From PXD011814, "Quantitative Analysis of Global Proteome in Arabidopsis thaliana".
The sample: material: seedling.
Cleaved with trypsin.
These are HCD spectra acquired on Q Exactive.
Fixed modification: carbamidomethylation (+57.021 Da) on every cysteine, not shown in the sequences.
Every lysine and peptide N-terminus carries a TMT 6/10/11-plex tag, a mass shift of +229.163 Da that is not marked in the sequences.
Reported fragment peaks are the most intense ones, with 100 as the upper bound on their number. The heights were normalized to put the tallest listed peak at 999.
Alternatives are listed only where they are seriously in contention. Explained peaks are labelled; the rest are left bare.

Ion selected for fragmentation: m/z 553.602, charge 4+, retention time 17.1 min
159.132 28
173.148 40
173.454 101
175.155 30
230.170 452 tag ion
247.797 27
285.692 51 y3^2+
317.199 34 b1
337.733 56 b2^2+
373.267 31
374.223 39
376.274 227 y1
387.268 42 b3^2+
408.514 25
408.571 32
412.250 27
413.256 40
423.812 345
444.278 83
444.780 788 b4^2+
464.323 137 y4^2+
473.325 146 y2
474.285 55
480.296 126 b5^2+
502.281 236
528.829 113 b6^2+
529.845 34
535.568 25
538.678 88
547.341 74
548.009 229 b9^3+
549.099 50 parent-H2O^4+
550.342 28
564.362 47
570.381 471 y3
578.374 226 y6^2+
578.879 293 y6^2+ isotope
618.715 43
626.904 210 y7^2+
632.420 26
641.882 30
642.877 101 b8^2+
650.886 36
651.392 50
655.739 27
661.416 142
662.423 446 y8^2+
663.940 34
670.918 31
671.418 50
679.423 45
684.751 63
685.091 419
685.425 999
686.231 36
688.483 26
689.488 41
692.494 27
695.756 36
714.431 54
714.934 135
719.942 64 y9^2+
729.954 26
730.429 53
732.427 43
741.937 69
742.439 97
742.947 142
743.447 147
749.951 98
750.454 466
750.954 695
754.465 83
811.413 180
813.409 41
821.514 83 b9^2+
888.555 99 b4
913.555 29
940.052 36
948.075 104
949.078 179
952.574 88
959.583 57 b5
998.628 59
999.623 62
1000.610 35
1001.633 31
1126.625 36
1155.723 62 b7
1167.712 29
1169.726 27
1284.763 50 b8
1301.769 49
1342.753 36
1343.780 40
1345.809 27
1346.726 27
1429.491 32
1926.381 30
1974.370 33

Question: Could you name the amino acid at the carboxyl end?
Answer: Lysine (K).

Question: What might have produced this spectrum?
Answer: SKVDAPVEKPPK (prob. 99%)

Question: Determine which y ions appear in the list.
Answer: y1, y2, y3, y4, y6, y7, y8 and y9.

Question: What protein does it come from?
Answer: Large ribosomal subunit protein eL6y (RPL6B, Q9C9C6), residues 52 to 63; the same sequence is also encoded elsewhere (other genes: 4).

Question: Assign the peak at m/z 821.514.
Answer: m/z: 821.514 | Ion: b9^2+ | Description: the first 9 residues (SKVDAPVEK), charge 2+

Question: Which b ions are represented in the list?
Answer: b1, b2, b3, b4, b5, b6, b7, b8 and b9.